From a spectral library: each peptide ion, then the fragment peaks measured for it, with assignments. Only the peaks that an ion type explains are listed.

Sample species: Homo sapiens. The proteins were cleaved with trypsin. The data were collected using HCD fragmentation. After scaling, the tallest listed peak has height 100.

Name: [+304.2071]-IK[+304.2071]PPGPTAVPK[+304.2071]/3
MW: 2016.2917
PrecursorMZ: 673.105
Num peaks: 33
252.134 3 PPG internal
274.690 4 y2 2+
305.215 19 whole tag
390.304 12 a1
418.299 22 b1
424.218 3 PGPTA internal
425.805 23 b2 2+
451.320 8 y1
474.331 5 b3 2+
521.271 7 PPGPTA internal
523.287 3 PGPTAV internal
530.362 5 y2-H2O
548.372 100 y2
551.368 14 b5 2+
584.356 18 y9 2+
641.412 3 b7-H2O 2+
647.440 8 y3
650.418 14 b7 2+
676.931 4 b8-H2O 2+
685.936 21 b8 2+
718.479 4 y4
735.471 8 b9 2+
800.507 5 y10 2+
822.607 4 a2
850.601 24 b2
916.579 6 y6
973.600 6 y7
1052.643 4 y8-H2O
1070.651 7 y8
1101.725 3 b5
1167.704 25 y9
1370.857 3 b8
1469.931 4 b9
Confidence in the match: 0.99

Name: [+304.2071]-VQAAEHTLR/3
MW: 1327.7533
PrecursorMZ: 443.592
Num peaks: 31
110.071 82 immonium H
115.087 7 AA-CO internal
143.082 6 AA internal
158.093 9 y1-NH3
175.119 54 y1
221.104 7 HT-H2O internal
239.114 12 HT internal
254.653 15 y4-H2O 2+
263.658 26 y4 2+
267.109 10 EH internal
288.203 13 y2
305.215 26 whole tag
319.174 9 y5-H2O 2+
376.289 24 a1
389.251 49 y3
404.284 100 b1
454.241 6 y8-H2O 2+
508.298 8 y4-H2O
526.308 69 y4
532.342 78 b2
575.383 7 a3
586.355 6 b3-NH3
603.379 51 b3
637.339 15 y5-H2O
655.351 43 y5
657.390 8 b4-NH3
674.415 19 b4
797.425 34 y7
803.463 14 b5
908.458 14 y8-NH3
925.484 22 y8
Confidence in the match: 0.99

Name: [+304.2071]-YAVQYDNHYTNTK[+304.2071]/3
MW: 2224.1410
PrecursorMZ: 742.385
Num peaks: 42
110.071 100 immonium H
136.075 15 immonium Y
224.114 6 NH-CO internal
252.109 8 NH internal
273.134 5 HY-CO internal
279.097 2 YD internal
301.129 6 HY internal
305.215 10 whole tag
407.154 2 QYD internal
415.172 2 NHY internal
440.282 5 a1
451.320 21 y1
468.278 20 b1
534.293 3 y6 2+
539.315 32 b2
552.367 16 y2
610.389 5 a3
638.382 41 b3
639.807 4 b8-NH3 2+
648.319 15 b8 2+
666.409 22 y3
729.849 3 b9 2+
736.711 2 parent-NH3 3+
738.445 3 a4
749.446 4 y4-H2O
750.436 4 y4-NH3
766.441 34 b4
767.456 50 y4
771.370 2 b10-H2O 2+
901.510 3 a5
912.518 3 y5-H2O
913.501 3 y5-NH3
929.505 8 b5
930.519 28 y5
1027.504 3 b6-NH3
1044.529 26 b6
1067.582 3 y6
1130.582 5 a7
1141.545 3 b7-NH3
1158.572 35 b7
1295.631 3 b8
1296.652 2 y8
Confidence in the match: 0.99

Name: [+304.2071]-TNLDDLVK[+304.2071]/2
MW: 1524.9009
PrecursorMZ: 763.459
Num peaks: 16
305.215 57 whole tag
406.263 26 b1
451.321 100 y1
520.304 21 b2
550.389 29 y2
605.396 13 a3
633.391 19 b3
663.473 39 y3
748.419 33 b4
778.501 28 y4
863.442 99 b5
893.524 12 y5
976.525 48 b6
1006.615 9 y6
1075.595 33 b7
1120.651 10 y7
Confidence in the match: 0.99

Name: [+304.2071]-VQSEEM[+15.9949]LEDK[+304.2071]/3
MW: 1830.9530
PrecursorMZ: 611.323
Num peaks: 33
199.071 14 SE-H2O internal
215.139 10 LE-CO internal
217.082 14 SE internal
233.132 18 M[+15.9949]L-CO internal
241.081 7 EE-H2O internal
243.134 10 LE internal
259.074 13 EM[+15.9949]-H2O internal
259.091 7 EE internal
261.126 8 M[+15.9949]L internal
277.085 21 EM[+15.9949] internal
305.216 40 whole tag
328.113 7 SEE-H2O internal
346.123 7 SEE internal
376.290 13 a1
404.284 61 b1
451.321 78 y1
504.346 6 a2
532.343 76 b2
566.348 100 y2
591.383 5 a3
601.364 24 b3-H2O
619.375 50 b3
677.378 18 y3-H2O
695.391 78 y3
720.423 12 a4
730.407 8 b4-H2O
748.417 87 b4
808.475 28 y4
849.463 10 a5
859.451 9 b5-H2O
877.460 84 b5
960.498 12 b6-CH4SO
1024.493 23 b6
Confidence in the match: 0.99